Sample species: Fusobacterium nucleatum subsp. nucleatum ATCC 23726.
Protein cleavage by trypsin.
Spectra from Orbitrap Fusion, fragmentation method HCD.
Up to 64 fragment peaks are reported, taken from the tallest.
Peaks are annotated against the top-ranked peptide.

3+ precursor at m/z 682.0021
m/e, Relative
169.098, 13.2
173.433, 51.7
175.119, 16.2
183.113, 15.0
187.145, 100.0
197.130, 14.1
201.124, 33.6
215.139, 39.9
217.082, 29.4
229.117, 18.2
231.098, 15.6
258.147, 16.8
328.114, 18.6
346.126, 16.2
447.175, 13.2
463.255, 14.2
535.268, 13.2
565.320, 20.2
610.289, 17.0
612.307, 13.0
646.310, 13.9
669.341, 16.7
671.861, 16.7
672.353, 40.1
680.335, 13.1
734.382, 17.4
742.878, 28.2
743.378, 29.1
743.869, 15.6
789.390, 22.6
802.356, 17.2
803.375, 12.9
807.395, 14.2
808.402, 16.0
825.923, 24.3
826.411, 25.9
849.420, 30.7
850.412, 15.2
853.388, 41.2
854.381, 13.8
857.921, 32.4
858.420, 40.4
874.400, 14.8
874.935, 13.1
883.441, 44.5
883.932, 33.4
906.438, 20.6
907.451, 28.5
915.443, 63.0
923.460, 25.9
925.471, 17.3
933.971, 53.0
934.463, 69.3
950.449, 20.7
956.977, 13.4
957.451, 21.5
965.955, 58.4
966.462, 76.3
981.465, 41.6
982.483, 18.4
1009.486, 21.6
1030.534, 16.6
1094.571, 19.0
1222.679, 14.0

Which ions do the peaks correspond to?
a2 187.145
y16^2 13C 966.462
y15^2 915.443
y16^2 965.955
y15-CH4SO^2 883.441
y8 981.465
y7 853.388
y14^2 13C 858.420
b2 215.139
y14^2 857.921
y14-NH3^2 849.420
y12^2 13C 743.378
y12^2 742.878
y14-CH4SO^2 825.923
y16-NH3^2 957.451
b8 950.449
y15-H2O^2 906.438
y9 1094.571
internal-DTE-H2O 328.114
y5 610.289
y2-NH3 258.147
y11^2 669.341
internal-DTE 346.126
y4 463.255
y13^2 807.395
b2-H2O 197.130
internal-TDTE 447.175

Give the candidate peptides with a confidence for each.
ITDTEFDKIKNEM[+15.9949]STQK
Estimated probability: 0.99

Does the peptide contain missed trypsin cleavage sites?
2 missed, following K8 and K10.

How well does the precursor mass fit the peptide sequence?
By calculation the m/z is 682.0016, which means an error of +0.7 ppm.

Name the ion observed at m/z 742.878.
The ion y12^2 gives the peak at m/z 742.878; it corresponds to the last 12 residues (FDKIKNEMSTQK), charge 2+.

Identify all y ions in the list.
y4, y5, y7, y8, y9, y11, y12, y13, y14, y15 and y16.